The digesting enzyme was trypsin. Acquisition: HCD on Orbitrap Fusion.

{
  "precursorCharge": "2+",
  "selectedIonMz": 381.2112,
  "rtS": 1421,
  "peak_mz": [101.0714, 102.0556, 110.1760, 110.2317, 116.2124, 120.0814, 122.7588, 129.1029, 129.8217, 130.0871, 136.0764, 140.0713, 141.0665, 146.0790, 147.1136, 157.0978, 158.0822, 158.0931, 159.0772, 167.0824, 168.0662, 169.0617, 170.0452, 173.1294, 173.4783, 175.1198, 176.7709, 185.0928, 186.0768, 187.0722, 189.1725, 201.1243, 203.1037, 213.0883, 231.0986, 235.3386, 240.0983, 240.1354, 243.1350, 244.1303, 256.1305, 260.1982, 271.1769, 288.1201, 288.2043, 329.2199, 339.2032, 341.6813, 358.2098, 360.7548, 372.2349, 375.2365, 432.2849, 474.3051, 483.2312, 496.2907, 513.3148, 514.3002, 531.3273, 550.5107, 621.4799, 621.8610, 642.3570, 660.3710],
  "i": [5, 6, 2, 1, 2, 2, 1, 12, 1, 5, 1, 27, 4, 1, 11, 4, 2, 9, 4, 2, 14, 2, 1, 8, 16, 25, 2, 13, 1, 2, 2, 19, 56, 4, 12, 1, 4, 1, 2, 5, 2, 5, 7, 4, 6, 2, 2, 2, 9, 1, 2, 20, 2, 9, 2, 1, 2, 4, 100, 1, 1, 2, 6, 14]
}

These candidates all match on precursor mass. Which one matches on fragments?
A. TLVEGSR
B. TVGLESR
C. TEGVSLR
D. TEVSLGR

Answer: C, TEGVSLR. b and y ion matches: 2 for A, 3 for B, 8 for C and 4 for D.

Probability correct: 99%
Assignments:
y1+: 175.1198
y2+: 288.2043
y3+: 375.2365
y4+: 474.3051
y5+: 531.3273
y6+: 660.3710
b2+: 231.0986
b3+: 288.1201
y1-NH3+: 158.0931
y2-NH3+: 271.1769
y3-NH3+: 358.2098
y5-H2O+: 513.3148
y5-NH3+: 514.3002
y6-H2O+: 642.3570
b2-H2O+: 213.0883
a2+: 203.1037
internal GV-CO: 129.1029
internal GV: 157.0978
internal EG-CO: 159.0772
internal EG-H2O: 169.0617
internal SL-CO: 173.1294
internal EG: 187.0722
internal SL: 201.1243
internal GVS: 244.1303
immonium E: 102.0556